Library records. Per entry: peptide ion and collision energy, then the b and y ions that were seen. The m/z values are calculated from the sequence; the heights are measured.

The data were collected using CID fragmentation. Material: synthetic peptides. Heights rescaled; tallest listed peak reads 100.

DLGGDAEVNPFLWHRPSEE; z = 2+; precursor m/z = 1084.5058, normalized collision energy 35
(343.161 2) = b4
(364.135 1) = y3
(458.188 3) = b5
(461.188 17) = y4
(529.225 5) = b6
(617.289 35) = y5
(649.320 6) = y10 2+
(658.268 11) = b7
(706.341 4) = y11 2+
(754.348 64) = y6
(757.336 13) = b8
(776.365 1) = b14 2+
(820.397 6) = y13 2+
(854.416 18) = b15 2+
(855.915 83) = y14 2+
(871.379 11) = b9
(902.942 2) = b16 2+
(913.429 5) = y15 2+
(940.427 95) = y7
(946.458 4) = b17 2+
(968.432 2) = b10
(970.450 27) = y17 2+
(1010.979 28) = b18 2+
(1026.992 100) = y18 2+
(1053.511 27) = y8
(1115.500 6) = b11
(1200.580 7) = y9
(1228.584 14) = b12
(1297.632 83) = y10
(1411.675 51) = y11
(1414.664 11) = b13
(1510.744 16) = y12
(1551.723 17) = b14
(1639.786 3) = y13
(1707.824 22) = b15
(1710.823 3) = y14
(1825.850 1) = y15
(1882.872 1) = y16
(1939.893 1) = y17

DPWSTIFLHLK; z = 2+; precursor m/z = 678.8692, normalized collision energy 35
(213.087 1) = b2
(260.197 3) = y2
(329.208 1) = y5 2+
(385.750 1) = y6 2+
(397.256 8) = y3
(399.166 9) = b3
(436.274 1) = y7 2+
(479.790 1) = y8 2+
(486.198 6) = b4
(510.340 10) = y4
(549.274 2) = b9 2+
(572.829 27) = y9 2+
(587.246 3) = b5
(605.816 1) = b10 2+
(621.356 100) = y10 2+
(657.408 24) = y5
(700.330 5) = b6
(770.492 13) = y6
(847.398 6) = b7
(871.540 20) = y7
(958.572 35) = y8
(960.483 8) = b8
(1097.542 6) = b9
(1144.651 8) = y9
(1210.625 6) = b10
(1241.704 1) = y10

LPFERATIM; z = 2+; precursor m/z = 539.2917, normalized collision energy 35
(211.144 5) = b2
(263.142 8) = y2
(296.168 1) = y5 2+
(322.182 1) = b5 2+
(357.700 1) = b6 2+
(358.213 2) = b3
(364.190 1) = y3
(408.224 13) = b7 2+
(434.223 7) = y7 2+
(435.227 1) = y4
(464.766 25) = b8 2+
(482.750 100) = y8 2+
(487.255 3) = b4
(591.328 4) = y5
(643.356 2) = b5
(714.393 3) = b6
(720.371 6) = y6
(815.441 20) = b7
(867.439 23) = y7
(928.525 13) = b8
(964.492 6) = y8

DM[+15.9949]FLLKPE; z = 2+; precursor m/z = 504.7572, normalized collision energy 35
(148.060 4) = y1
(245.113 100) = y2
(263.070 28) = b2
(300.192 2) = y5 2+
(373.208 98) = y3
(410.138 24) = b3
(431.231 8) = b7 2+
(447.244 6) = y7 2+
(486.292 99) = y4
(523.222 39) = b4
(599.376 44) = y5
(636.306 80) = b5
(746.445 88) = y6
(764.401 47) = b6
(861.454 11) = b7
(893.480 1) = y7

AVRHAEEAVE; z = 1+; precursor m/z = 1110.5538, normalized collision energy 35
(327.214 7) = b3
(447.209 8) = y4
(464.273 6) = b4
(535.310 8) = b5
(576.251 4) = y5
(647.288 16) = y6
(664.353 67) = b6
(784.347 29) = y7
(793.395 100) = b7
(864.432 61) = b8
(940.448 15) = y8
(963.501 100) = b9
(1039.517 1) = y9

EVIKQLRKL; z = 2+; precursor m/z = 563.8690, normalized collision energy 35
(229.118 15) = b2
(260.197 9) = y2
(329.224 2) = y5 2+
(342.202 4) = b3
(356.224 1) = b6 2+
(393.271 28) = y6 2+
(416.298 15) = y3
(434.274 8) = b7 2+
(449.813 69) = y7 2+
(470.297 3) = b4
(498.322 100) = b8 2+
(499.348 28) = y8 2+
(529.382 32) = y4
(598.356 4) = b5
(657.441 74) = y5
(711.440 3) = b6
(785.536 43) = y6
(867.541 11) = b7
(898.620 17) = y7
(995.636 1) = b8
(997.688 1) = y8

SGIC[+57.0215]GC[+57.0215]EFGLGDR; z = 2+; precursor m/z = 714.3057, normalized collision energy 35
(258.145 5) = b3
(290.146 4) = y2
(347.167 30) = y3
(397.196 1) = y7 2+
(418.175 9) = b4
(460.251 9) = y4
(475.197 3) = b5
(477.211 1) = y8 2+
(517.273 47) = y5
(585.737 100) = y10 2+
(635.228 6) = b6
(642.279 26) = y11 2+
(664.341 32) = y6
(670.790 7) = y12 2+
(764.270 10) = b7
(793.384 21) = y7
(911.339 16) = b8
(953.415 18) = y8
(968.360 5) = b9
(1010.436 71) = y9
(1081.444 22) = b10
(1138.466 3) = b11
(1170.467 32) = y10
(1253.493 6) = b12
(1283.551 1) = y11

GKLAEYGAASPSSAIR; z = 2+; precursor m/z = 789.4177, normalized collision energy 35
(288.203 1) = y2
(299.208 3) = b3
(359.240 2) = y3
(370.245 6) = b4
(430.235 1) = y9 2+
(431.227 1) = b9 2+
(446.272 3) = y4
(458.746 1) = y10 2+
(499.287 13) = b5
(523.269 1) = b11 2+
(533.304 4) = y5
(540.278 1) = y11 2+
(604.799 1) = y12 2+
(610.301 1) = b13 2+
(630.357 57) = y6
(640.318 1) = y13 2+
(662.351 31) = b6
(696.859 16) = y14 2+
(702.362 2) = b15 2+
(717.389 64) = y7
(719.372 13) = b7
(859.463 29) = y9
(861.446 39) = b9
(916.485 100) = y10
(948.479 32) = b10
(1045.531 1) = b11
(1079.548 73) = y11
(1132.563 2) = b12
(1208.591 31) = y12
(1219.595 2) = b13
(1279.628 27) = y13
(1290.632 2) = b14
(1392.712 11) = y14
(1403.717 8) = b15

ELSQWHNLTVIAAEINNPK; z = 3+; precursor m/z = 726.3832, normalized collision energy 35
(243.134 2) = b2
(244.166 9) = y2
(293.171 1) = y5 2+
(330.166 1) = b3
(358.208 14) = y3
(391.185 1) = b6 2+
(393.211 1) = y7 2+
(428.730 2) = y8 2+
(448.206 1) = b7 2+
(458.225 2) = b4
(472.251 37) = y4
(485.272 10) = y9 2+
(504.749 1) = b8 2+
(534.806 2) = y10 2+
(555.272 6) = b9 2+
(585.330 50) = y11 2+
(585.336 50) = y5
(604.807 37) = b10 2+
(644.304 3) = b5
(661.349 59) = b11 2+
(696.867 100) = b12 2+
(698.893 6) = y13 2+
(714.378 82) = y6
(732.386 8) = b13 2+
(767.423 7) = y14 2+
(781.363 2) = b6
(785.415 82) = y7
(796.907 62) = b14 2+
(853.449 52) = b15 2+
(856.452 45) = y8
(860.462 1) = y15 2+
(895.406 2) = b7
(910.471 44) = b16 2+
(924.492 1) = y16 2+
(967.492 66) = b17 2+
(968.008 66) = y17 2+
(969.536 15) = y9
(1008.490 3) = b8
(1024.550 1) = y18 2+
(1068.605 1) = y10
(1109.537 3) = b9
(1169.652 1) = y11
(1208.606 17) = b10
(1282.737 1) = y12
(1321.690 5) = b11
(1392.727 1) = b12
(1463.764 1) = b13

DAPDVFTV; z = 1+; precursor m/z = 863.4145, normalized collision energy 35
(284.124 3) = b3
(366.202 1) = y3
(399.151 6) = b4
(465.271 1) = y4
(498.219 49) = b5
(580.298 1) = y5
(645.288 81) = b6
(677.350 100) = y6
(746.336 72) = b7
(748.388 2) = y7

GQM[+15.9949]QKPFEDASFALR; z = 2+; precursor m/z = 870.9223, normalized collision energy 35
(333.123 2) = b3
(359.240 1) = y3
(390.206 1) = y7 2+
(454.727 1) = y8 2+
(461.181 4) = b4
(506.309 2) = y4
(539.237 1) = b9 2+
(589.276 5) = b5
(593.341 4) = y5
(618.272 1) = b11 2+
(640.835 3) = y11 2+
(664.378 24) = y6
(686.329 1) = b6
(691.806 1) = b12 2+
(704.865 2) = y12 2+
(778.382 14) = y13 2+
(779.405 13) = y7
(783.867 1) = b14 2+
(833.397 2) = b7
(842.412 1) = y14 2+
(908.447 3) = y8
(962.440 3) = b8
(1055.516 3) = y9
(1077.467 11) = b9
(1148.504 1) = b10
(1152.568 100) = y10
(1235.536 1) = b11
(1280.663 7) = y11
(1382.604 1) = b12
(1408.722 2) = y12
(1453.642 1) = b13
(1555.757 1) = y13
(1566.726 3) = b14

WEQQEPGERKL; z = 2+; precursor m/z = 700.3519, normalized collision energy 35
(260.197 8) = y2
(316.129 19) = b2
(350.211 10) = y6 2+
(416.298 100) = y3
(444.188 26) = b3
(542.791 55) = y9 2+
(545.341 5) = y4
(572.246 18) = b4
(602.362 18) = y5
(607.312 43) = y10 2+
(634.805 35) = b10 2+
(701.289 3) = b5
(828.457 85) = y7
(956.516 48) = y8
(984.406 31) = b8
(1084.575 35) = y9
(1140.507 10) = b9
(1268.602 4) = b10

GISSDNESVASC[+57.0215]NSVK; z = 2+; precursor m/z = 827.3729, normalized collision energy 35
(246.181 1) = y2
(258.145 1) = b3
(333.213 2) = y3
(345.177 1) = b4
(447.256 5) = y4
(460.204 3) = b5
(476.232 1) = y9 2+
(574.247 2) = b6
(607.287 18) = y5
(655.288 1) = y12 2+
(694.319 68) = y6
(698.804 8) = y13 2+
(703.289 9) = b7
(742.320 32) = y14 2+
(765.356 100) = y7
(790.321 7) = b8
(864.424 24) = y8
(889.390 16) = b9
(951.456 50) = y9
(960.427 14) = b10
(1047.459 5) = b11
(1080.499 12) = y10
(1194.542 13) = y11
(1207.490 3) = b12
(1309.569 7) = y12
(1321.532 2) = b13
(1396.601 4) = y13
(1408.564 1) = b14
(1483.633 3) = y14
(1507.633 5) = b15